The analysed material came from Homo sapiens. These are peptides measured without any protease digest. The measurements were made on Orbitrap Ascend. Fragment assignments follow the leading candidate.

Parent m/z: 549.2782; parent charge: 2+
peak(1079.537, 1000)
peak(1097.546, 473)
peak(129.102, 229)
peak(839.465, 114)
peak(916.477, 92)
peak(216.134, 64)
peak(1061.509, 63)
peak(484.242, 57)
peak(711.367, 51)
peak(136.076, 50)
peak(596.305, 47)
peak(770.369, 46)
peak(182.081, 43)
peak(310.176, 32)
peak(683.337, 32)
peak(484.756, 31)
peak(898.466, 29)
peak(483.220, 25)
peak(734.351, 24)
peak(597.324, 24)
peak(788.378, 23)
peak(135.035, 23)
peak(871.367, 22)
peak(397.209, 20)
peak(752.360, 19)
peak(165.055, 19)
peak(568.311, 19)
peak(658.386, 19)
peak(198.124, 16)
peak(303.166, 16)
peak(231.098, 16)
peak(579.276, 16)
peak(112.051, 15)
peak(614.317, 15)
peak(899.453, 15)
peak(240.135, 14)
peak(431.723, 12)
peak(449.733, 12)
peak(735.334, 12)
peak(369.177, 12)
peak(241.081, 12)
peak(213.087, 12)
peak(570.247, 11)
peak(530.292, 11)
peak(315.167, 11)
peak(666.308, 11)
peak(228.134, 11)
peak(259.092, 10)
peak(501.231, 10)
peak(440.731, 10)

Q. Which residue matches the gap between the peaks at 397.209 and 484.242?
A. The gap is 87.033, which matches serine (S), residue mass 87.032.

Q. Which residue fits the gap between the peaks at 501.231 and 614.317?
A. The two peaks differ by 113.086; this matches leucine or isoleucine (L/I), residue mass 113.084.

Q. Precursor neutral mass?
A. It comes to 1096.542 Da, via (m/z − 1.00728) × 2.

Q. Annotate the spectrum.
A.
182.081 → y1
310.176 → y2
397.209 → y3
484.242 → y4
597.324 → y5
711.367 → y6
839.465 → y7
484.756 → y8 2+
259.092 → b2
501.231 → b4
614.317 → b5
788.378 → b7
916.477 → b8
241.081 → b2-H2O
369.177 → b3-H2O
483.220 → b4-H2O
596.305 → b5-H2O
683.337 → b6-H2O
770.369 → b7-H2O
898.466 → b8-H2O
899.453 → b8-NH3
449.733 → b8-H2O 2+
231.098 → a2
1097.546 → parent
303.166 → internal-SSK
315.167 → internal-NIS
136.076 → Imm-Y

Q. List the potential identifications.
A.
* EEKNISSKY - 99%

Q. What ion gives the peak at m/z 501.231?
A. It is b4 at m/z 501.231: the first 4 residues (EEKN), charge 1+.